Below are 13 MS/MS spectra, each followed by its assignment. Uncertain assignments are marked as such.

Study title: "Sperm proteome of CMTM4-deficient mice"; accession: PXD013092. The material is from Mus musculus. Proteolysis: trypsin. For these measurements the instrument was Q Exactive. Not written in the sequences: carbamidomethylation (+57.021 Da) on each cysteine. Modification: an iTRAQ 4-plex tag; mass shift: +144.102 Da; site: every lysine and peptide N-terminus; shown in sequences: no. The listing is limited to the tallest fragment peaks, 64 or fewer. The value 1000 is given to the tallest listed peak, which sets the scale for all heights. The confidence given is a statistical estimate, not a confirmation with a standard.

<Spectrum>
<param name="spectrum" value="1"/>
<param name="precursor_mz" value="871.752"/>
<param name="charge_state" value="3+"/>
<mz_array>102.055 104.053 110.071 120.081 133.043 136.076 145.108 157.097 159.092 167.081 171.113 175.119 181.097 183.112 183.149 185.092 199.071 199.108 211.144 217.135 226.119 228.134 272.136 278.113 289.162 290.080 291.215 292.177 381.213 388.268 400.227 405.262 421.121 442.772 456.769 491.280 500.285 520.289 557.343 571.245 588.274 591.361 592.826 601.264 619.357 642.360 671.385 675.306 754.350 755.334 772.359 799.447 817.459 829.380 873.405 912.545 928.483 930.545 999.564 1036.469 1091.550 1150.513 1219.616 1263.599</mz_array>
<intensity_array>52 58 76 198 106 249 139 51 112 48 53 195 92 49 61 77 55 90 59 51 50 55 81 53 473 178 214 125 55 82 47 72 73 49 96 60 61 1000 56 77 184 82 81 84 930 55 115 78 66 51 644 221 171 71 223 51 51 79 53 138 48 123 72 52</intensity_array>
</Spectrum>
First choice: FIDVPTLCEMLNYTPSPSNDR (fairly confident, 90%); or FIDVPTLCEMLNYTPSPSDNR (doubtful, 10%)
The peaks leave doubt about the order of one residue pair.
Interpreted peaks, taking the likeliest candidate: immonium E (102.06), immonium M (104.05), immonium F (120.08), immonium C(cam) (133.04), immonium Y (136.08), whole tag (145.11), int(PS-CO) (157.10), int(PS-H2O) (167.08), int(PT-CO) (171.11), y1 (175.12), int(PT-H2O) (181.10), int(PS) (185.09), int(PT) (199.11), int(LN) (228.13), y2-H2O (272.14), int(NY) (278.11), int(CE) (290.08), b1 (292.18), b2 (405.26), int(CEM) (421.12), b3 (520.29), y5-NH3 (571.25), y5 (588.27), a4 (591.36), int(PTLCE) (601.26), b4 (619.36), y6 (675.31), y7-H2O (754.35), y7-NH3 (755.33), y7 (772.36), b6-H2O (799.45), b6 (817.46), y8 (873.41), b7 (930.55), y9 (1036.47), y10 (1150.51), b9 (1219.62), y11 (1263.60)

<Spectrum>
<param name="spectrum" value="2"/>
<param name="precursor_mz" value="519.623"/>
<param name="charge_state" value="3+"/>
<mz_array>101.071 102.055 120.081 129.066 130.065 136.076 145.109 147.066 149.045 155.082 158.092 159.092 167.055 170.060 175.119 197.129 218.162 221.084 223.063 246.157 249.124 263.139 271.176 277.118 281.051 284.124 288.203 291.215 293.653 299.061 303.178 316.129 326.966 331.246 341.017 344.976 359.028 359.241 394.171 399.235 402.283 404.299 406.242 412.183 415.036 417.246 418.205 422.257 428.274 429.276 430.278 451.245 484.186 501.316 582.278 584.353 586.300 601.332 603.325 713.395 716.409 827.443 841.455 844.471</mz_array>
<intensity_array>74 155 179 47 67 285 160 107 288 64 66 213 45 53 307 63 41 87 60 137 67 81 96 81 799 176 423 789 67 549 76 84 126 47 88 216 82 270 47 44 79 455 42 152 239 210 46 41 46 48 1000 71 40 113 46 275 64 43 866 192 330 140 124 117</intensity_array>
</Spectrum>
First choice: TIAPGEQIWEIR (confident, 99%)
Interpreted peaks: immonium Q (101.07), immonium E (102.06), whole tag (145.11), int(PG) (155.08), y1-NH3 (158.09), immonium W (159.09), y1 (175.12), a1 (218.16), b1 (246.16), y2-NH3 (271.18), int(PGE) (284.12), y2 (288.20), y4-NH3²⁺ (293.65), int(WE) (316.13), a2 (331.25), b2 (359.24), y3-H2O (399.24), a3 (402.28), int(PGEQ) (412.18), y3 (417.25), b3 (430.28), b5 (584.35), y4-NH3 (586.30), y4 (603.33), b6 (713.40), y5 (716.41), y6-NH3 (827.44), b7 (841.46), y6 (844.47)

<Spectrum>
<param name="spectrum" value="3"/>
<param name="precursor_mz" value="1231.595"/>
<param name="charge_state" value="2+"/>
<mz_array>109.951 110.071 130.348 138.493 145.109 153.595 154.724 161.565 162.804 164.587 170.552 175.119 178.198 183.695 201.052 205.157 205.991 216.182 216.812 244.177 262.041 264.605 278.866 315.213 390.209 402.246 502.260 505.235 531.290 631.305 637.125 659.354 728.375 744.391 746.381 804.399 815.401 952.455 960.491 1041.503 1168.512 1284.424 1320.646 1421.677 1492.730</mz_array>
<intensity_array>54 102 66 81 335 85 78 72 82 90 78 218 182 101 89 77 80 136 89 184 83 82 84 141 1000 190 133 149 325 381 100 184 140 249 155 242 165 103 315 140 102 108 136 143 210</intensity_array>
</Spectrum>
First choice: VASEQSSHATCTVGVWIDAGSR (confident, 99%)
Interpreted peaks: immonium H (110.07), whole tag (145.11), y1 (175.12), a1 (216.18), b1 (244.18), b2 (315.21), y4 (390.21), b3 (402.25), y5 (505.24), b4 (531.29), b5 (659.35), b6-H2O (728.38), b6 (746.38), y7 (804.40), y15²⁺ (815.40), b8-H2O (952.46), y9 (960.49), b9 (1041.50), y12 (1320.65), y13 (1421.68), y14 (1492.73)

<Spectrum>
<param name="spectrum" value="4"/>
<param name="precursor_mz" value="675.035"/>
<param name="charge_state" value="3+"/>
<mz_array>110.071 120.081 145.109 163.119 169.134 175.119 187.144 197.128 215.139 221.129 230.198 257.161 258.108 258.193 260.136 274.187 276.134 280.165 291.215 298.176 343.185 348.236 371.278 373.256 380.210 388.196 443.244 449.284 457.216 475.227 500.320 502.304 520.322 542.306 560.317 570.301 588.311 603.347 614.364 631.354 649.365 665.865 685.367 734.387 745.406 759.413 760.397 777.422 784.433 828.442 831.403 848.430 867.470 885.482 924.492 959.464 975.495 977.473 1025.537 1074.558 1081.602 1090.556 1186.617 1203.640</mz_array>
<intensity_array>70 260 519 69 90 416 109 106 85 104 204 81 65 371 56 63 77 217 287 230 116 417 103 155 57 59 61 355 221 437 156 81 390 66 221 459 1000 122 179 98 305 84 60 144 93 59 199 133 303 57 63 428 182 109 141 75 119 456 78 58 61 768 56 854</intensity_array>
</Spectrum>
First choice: EGGSIPVTLTFQEATGK (confident, 99%)
Interpreted peaks: immonium F (120.08), whole tag (145.11), int(PV-CO) (169.13), int(TL-CO) (187.14), int(PV) (197.13), int(TL) (215.14), int(QE) (258.11), y1-NH3 (274.19), int(FQ) (276.13), int(SIP-H2O) (280.17), y1 (291.22), int(SIP) (298.18), y2 (348.24), y6-H2O²⁺ (380.21), b3 (388.20), y3 (449.28), b4-H2O (457.22), b4 (475.23), y4 (520.32), a5 (560.32), b5-H2O (570.30), b5 (588.31), y5-H2O (631.35), y5 (649.37), b6 (685.37), y6-H2O (759.41), y6-NH3 (760.40), y6 (777.42), b7 (784.43), b8-H2O (867.47), b8 (885.48), y7 (924.49), y8 (1025.54), b10-H2O (1081.60)

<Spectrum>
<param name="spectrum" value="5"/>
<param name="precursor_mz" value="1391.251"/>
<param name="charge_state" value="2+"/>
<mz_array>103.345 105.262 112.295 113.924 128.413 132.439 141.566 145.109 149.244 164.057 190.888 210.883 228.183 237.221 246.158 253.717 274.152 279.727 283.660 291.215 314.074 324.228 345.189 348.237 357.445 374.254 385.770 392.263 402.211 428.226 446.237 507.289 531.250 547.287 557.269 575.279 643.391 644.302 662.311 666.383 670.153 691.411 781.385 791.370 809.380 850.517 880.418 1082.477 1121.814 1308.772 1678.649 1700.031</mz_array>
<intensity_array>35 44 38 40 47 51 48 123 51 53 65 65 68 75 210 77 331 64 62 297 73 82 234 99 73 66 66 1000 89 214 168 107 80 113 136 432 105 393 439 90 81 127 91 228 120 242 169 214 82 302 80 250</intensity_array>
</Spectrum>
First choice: EATESFASDPILYRPVAVALDTK (confident, 99%)
Interpreted peaks: whole tag (145.11), a1 (246.16), b1 (274.15), y1 (291.22), int(PIL) (324.23), b2 (345.19), y2-H2O (374.25), y2 (392.26), b3-H2O (428.23), b3 (446.24), y3 (507.29), a4 (547.29), b4-H2O (557.27), b4 (575.28), int(PILYR) (643.39), b5-H2O (644.30), b5 (662.31), y5 (691.41), a6 (781.39), b6-H2O (791.37), b6 (809.38), y14²⁺ (850.52), b7 (880.42), b9 (1082.48), y14 (1700.03)

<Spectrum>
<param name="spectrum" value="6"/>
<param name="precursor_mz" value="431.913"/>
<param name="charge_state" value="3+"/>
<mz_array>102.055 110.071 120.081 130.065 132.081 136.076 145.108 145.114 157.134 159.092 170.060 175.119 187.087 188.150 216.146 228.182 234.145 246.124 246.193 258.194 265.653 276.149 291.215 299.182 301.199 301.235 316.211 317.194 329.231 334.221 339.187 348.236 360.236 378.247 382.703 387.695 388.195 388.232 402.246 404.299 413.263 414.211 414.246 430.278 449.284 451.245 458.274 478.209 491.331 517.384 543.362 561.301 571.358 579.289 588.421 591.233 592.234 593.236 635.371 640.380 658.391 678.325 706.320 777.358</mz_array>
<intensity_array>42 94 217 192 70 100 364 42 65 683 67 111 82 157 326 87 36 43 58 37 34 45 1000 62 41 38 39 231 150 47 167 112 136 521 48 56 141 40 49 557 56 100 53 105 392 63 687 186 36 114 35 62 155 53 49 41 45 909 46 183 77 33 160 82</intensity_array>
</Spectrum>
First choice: MSDDIAILK (confident, 99%)
Interpreted peaks: whole tag (145.11), b1 (276.15), y1 (291.22), y2 (404.30), b3 (478.21), y3 (517.38), y4 (588.42), b4 (593.24), a5 (678.33), b5 (706.32), b6 (777.36)

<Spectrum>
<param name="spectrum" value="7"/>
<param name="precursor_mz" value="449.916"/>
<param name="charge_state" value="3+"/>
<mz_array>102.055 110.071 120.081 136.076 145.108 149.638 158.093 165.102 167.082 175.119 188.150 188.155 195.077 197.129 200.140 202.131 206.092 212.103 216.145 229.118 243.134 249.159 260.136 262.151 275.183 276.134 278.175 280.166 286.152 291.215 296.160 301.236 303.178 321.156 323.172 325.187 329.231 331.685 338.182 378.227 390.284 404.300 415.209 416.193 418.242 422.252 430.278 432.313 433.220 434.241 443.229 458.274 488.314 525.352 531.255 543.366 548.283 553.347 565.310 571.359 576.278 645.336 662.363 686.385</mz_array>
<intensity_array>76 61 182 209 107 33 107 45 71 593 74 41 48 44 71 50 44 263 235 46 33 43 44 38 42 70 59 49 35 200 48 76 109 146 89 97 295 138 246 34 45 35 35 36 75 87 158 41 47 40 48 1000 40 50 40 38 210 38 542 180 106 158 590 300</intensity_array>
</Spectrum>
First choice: ALELDPNLYR (confident, 99%)
Interpreted peaks: immonium E (102.06), immonium Y (136.08), whole tag (145.11), y1-NH3 (158.09), y1 (175.12), a1 (188.15), int(PN) (212.10), b1 (216.15), int(LD) (229.12), int(LE) (243.13), a2 (301.24), y2-NH3 (321.16), y5-NH3²⁺ (323.17), int(PNL) (325.19), b2 (329.23), y5²⁺ (331.69), y2 (338.18), a3 (430.28), y3-NH3 (434.24), b3 (458.27), a4 (543.37), y4-NH3 (548.28), b4-H2O (553.35), y4 (565.31), b4 (571.36), y5-NH3 (645.34), y5 (662.36), b5 (686.39)

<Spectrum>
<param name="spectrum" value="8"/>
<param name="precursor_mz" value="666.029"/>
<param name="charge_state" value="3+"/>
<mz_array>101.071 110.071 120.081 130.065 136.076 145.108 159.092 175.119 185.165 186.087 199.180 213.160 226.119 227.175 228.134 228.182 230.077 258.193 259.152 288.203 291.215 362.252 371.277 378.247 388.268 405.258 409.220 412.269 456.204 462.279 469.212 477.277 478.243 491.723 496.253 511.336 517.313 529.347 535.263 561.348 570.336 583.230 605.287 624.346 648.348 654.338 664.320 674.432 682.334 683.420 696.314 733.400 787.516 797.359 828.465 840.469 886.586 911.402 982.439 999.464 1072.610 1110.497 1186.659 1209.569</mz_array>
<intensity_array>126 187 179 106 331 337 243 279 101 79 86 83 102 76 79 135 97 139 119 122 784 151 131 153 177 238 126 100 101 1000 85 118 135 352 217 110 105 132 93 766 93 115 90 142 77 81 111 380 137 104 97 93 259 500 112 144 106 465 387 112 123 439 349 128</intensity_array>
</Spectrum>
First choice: TYSWDNAQVILVGNK (tentative, 50%); or TYSWDNAQVLLVGNK (tentative, 50%)
Mass alone cannot separate the I and L versions.
Interpreted peaks, taking the likeliest candidate: immonium Q (101.07), immonium Y (136.08), whole tag (145.11), immonium W (159.09), int(VI-CO) (185.17), int(NA) (186.09), int(IL-CO) (199.18), int(VI) (213.16), int(IL) (227.18), int(QV) (228.13), int(DN) (230.08), y1 (291.22), y2 (405.26), b2 (409.22), y3 (462.28), b3-H2O (478.24), b3 (496.25), y4 (561.35), a4 (654.34), b4-H2O (664.32), y5 (674.43), b4 (682.33), y6 (787.52), b5 (797.36), y7 (886.59), b6 (911.40), b7 (982.44), b8 (1110.50), b9 (1209.57)

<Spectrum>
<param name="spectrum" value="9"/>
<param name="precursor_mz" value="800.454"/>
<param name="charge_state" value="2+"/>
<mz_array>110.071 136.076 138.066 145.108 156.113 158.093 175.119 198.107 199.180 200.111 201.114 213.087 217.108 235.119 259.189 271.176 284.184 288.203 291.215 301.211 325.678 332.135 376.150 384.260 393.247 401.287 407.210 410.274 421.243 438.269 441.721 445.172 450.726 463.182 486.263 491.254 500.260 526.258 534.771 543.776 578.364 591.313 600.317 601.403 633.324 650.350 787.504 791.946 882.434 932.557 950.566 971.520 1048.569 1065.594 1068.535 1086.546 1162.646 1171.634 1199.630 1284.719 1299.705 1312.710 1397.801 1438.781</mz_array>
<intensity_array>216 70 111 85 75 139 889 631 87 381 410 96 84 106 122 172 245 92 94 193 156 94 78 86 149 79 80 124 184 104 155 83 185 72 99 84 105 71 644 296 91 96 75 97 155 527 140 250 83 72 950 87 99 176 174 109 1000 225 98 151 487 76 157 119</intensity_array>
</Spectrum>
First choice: RHPDYSVSLLLR (confident, 99%)
Interpreted peaks: immonium H (110.07), immonium Y (136.08), whole tag (145.11), y1-NH3 (158.09), y1 (175.12), int(PD) (213.09), int(HP) (235.12), y2-NH3 (271.18), y2 (288.20), b1 (301.21), int(PDY) (376.15), y3-NH3 (384.26), y3 (401.29), a2 (410.27), b2-NH3 (421.24), b2 (438.27), b6-H2O²⁺ (441.72), b6²⁺ (450.73), int(PDYS) (463.18), b7-H2O²⁺ (491.25), b7²⁺ (500.26), b8-H2O²⁺ (534.77), b8²⁺ (543.78), b9-H2O²⁺ (591.31), b9²⁺ (600.32), y5 (601.40), b4-NH3 (633.32), b4 (650.35), y7 (787.50), precursor-NH3²⁺ (791.95), b6-H2O (882.43), y8-H2O (932.56), y8 (950.57), y9-NH3 (1048.57), y9 (1065.59), b8-H2O (1068.54), b8 (1086.55), y10 (1162.65), a9 (1171.63), b9 (1199.63), a10 (1284.72), y11 (1299.71), b10 (1312.71)

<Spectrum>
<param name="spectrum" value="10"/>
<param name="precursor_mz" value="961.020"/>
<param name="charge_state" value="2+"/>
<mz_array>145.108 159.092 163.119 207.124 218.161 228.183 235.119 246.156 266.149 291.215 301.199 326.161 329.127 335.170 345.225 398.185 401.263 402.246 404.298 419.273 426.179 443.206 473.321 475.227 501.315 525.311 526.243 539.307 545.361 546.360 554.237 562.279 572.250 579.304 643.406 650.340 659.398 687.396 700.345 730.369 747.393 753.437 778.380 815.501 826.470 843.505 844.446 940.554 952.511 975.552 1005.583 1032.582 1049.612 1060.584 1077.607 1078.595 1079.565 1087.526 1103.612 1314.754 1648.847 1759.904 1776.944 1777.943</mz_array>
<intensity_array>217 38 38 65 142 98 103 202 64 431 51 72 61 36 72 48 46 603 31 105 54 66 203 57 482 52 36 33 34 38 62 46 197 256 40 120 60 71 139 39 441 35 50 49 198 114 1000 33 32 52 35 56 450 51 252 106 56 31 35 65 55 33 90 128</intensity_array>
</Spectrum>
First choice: TVGVWRPHPPACQK (fairly confident, 90%)
Interpreted peaks: whole tag (145.11), immonium W (159.09), int(PH-CO) (207.12), a1 (218.16), int(PH) (235.12), b1 (246.16), int(PPA) (266.15), y1 (291.22), int(PAC) (329.13), b2 (345.23), y2-H2O (401.26), b3 (402.25), y2 (419.27), int(PPAC) (426.18), a4 (473.32), b4 (501.32), b8²⁺ (539.31), int(PPACQ) (554.24), y3-NH3 (562.28), y3 (579.30), y4 (650.34), a5 (659.40), b5 (687.40), y5-NH3 (730.37), y5 (747.39), b6-NH3 (826.47), y6 (844.45), b7 (940.55), precursor-NH3²⁺ (952.51), a8 (1049.61), b8-NH3 (1060.58), b8 (1077.61)

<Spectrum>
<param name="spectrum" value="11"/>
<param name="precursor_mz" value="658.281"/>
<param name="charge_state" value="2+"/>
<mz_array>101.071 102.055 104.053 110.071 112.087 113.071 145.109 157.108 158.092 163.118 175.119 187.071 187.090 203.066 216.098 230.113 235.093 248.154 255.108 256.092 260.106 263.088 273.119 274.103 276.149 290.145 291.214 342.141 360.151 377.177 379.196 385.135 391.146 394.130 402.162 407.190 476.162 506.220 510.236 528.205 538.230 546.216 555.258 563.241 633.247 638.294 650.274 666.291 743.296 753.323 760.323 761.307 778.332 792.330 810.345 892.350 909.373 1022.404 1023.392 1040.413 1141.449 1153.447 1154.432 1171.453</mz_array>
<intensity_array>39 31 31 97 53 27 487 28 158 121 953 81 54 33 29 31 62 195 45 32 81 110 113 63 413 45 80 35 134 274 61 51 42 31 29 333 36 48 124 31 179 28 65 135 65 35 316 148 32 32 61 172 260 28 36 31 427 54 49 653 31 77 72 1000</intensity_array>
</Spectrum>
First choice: MMMQSGESDR (confident, 99%)
Interpreted peaks: immonium Q (101.07), immonium E (102.06), immonium M (104.05), immonium R-NH3 (112.09), whole tag (145.11), y1-H2O (157.11), y1-NH3 (158.09), y1 (175.12), int(GE) (187.07), int(SD) (203.07), int(QS) (216.10), int(MM-CO) (235.09), a1 (248.15), int(SGE-H2O) (256.09), int(MQ) (260.11), int(MM) (263.09), y2-NH3 (273.12), int(SGE) (274.10), b1 (276.15), y2 (290.15), y3-NH3 (360.15), y3 (377.18), a2 (379.20), int(MMQ) (391.15), int(QSGE) (402.16), b2 (407.19), y4 (506.22), a3 (510.24), b3 (538.23), y5-NH3 (546.22), y5 (563.24), y6-NH3 (633.25), a4 (638.29), y6 (650.27), b4 (666.29), b5 (753.32), y7-H2O (760.32), y7-NH3 (761.31), y7 (778.33), b6-H2O (792.33), b6 (810.35), y8-NH3 (892.35), y8 (909.37), y9-H2O (1022.40), y9-NH3 (1023.39), y9 (1040.41), b9 (1141.45)

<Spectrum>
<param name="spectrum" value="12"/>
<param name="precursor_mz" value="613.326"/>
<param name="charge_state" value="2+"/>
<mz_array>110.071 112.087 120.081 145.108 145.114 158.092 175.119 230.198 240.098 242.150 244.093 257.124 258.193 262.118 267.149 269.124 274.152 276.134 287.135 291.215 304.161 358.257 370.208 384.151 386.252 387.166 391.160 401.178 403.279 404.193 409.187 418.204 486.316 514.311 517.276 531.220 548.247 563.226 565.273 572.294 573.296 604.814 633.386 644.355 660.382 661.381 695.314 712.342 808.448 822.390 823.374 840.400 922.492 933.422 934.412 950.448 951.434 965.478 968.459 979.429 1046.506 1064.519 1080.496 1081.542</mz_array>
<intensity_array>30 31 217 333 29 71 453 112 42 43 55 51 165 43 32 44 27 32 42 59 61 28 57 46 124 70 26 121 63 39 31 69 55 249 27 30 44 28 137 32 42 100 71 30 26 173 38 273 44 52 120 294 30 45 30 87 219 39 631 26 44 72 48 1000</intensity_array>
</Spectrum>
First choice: LQQFFNER (confident, 99%)
Interpreted peaks: immonium R-NH3 (112.09), immonium F (120.08), whole tag (145.11), y1-NH3 (158.09), y1 (175.12), a1 (230.20), int(NE) (244.09), int(QQ) (257.12), b1 (258.19), int(FN) (262.12), int(QF) (276.13), y2-NH3 (287.14), y2 (304.16), a2 (358.26), b2 (386.25), int(FNE) (391.16), y3-NH3 (401.18), int(QQF) (404.19), int(FFN) (409.19), y3 (418.20), a3 (486.32), b3 (514.31), y4-NH3 (548.25), y4 (565.27), precursor-NH3²⁺ (604.81), a4 (633.39), b4-NH3 (644.36), b4 (661.38), y5-NH3 (695.31), y5 (712.34), b5 (808.45), y6-H2O (822.39), y6-NH3 (823.37), y6 (840.40), b6 (922.49), y7-H2O (950.45), y7-NH3 (951.43), y7 (968.46)

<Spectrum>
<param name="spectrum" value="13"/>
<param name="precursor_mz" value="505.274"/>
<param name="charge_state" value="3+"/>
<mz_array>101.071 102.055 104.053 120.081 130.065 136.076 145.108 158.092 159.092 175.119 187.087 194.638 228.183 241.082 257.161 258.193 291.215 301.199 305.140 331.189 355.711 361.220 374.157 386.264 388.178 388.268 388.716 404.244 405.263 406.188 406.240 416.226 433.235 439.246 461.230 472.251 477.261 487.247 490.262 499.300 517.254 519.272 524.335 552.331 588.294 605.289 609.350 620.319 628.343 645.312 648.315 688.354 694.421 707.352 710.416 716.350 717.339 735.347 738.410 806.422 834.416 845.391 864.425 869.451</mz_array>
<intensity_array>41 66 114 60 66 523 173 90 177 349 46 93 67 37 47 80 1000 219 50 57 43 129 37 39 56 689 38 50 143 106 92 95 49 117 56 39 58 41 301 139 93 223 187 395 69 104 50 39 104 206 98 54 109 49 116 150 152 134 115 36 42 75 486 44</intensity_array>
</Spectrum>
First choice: LFFWMQEPK (confident, 99%)
Interpreted peaks: immonium Q (101.07), immonium E (102.06), immonium M (104.05), immonium F (120.08), whole tag (145.11), immonium W (159.09), y2²⁺ (194.64), b1 (258.19), y1 (291.22), y2 (388.27), b2 (405.26), y3-H2O (499.30), a3 (524.34), b3 (552.33), y4-NH3 (628.34), a4 (710.42), b4 (738.41), b5 (869.45)